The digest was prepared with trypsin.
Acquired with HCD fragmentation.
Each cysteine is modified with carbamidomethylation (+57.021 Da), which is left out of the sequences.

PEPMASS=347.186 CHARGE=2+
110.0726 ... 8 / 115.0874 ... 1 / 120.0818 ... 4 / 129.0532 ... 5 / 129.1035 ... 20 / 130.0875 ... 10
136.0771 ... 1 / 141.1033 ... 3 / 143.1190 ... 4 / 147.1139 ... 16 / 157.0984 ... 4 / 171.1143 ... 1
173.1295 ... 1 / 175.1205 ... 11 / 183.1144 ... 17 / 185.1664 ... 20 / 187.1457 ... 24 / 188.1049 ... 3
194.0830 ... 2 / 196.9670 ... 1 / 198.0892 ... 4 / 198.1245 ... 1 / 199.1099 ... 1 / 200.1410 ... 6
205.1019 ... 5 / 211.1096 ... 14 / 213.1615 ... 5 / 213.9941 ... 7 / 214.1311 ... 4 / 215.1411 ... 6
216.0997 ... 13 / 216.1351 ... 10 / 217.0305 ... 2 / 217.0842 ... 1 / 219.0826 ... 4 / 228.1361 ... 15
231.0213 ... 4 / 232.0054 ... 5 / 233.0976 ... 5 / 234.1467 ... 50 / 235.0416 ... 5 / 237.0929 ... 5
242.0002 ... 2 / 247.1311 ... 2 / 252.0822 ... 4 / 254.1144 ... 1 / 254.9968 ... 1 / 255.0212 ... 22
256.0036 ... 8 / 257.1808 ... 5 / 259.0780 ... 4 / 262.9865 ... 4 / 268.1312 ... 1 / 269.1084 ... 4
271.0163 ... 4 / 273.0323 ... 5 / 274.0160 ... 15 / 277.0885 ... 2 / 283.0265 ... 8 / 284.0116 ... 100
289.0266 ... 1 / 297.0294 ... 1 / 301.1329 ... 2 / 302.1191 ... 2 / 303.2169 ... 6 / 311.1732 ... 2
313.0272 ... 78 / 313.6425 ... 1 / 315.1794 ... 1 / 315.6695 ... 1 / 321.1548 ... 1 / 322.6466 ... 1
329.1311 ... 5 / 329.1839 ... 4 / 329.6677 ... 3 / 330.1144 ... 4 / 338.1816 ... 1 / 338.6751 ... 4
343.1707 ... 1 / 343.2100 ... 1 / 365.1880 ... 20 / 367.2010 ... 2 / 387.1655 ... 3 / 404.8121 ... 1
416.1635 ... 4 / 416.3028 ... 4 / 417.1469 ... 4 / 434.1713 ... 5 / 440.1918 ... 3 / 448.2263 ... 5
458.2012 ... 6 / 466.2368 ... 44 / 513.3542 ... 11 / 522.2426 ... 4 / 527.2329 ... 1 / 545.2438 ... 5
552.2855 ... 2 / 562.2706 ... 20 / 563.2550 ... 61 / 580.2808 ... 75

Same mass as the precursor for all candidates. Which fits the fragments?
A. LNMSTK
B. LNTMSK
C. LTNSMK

B.

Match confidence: very likely
Alternatives: INTMSK (long shot)
Peak identities for the leading candidate: 129.10 is y1-H2O | 130.09 is y1-NH3 | 147.11 is y1 | 200.14 is a2 | 211.11 is b2-NH3 | 216.14 is y2-H2O | 228.14 is b2 | 234.15 is y2 | 311.17 is b3-H2O | 329.18 is b3 | 338.18 is precursor-H2O++ | 338.68 is precursor-NH3++ | 365.19 is y3 | 434.17 is internal NTMS | 448.23 is y4-H2O | 466.24 is y4 | 562.27 is y5-H2O | 563.26 is y5-NH3 | 580.28 is y5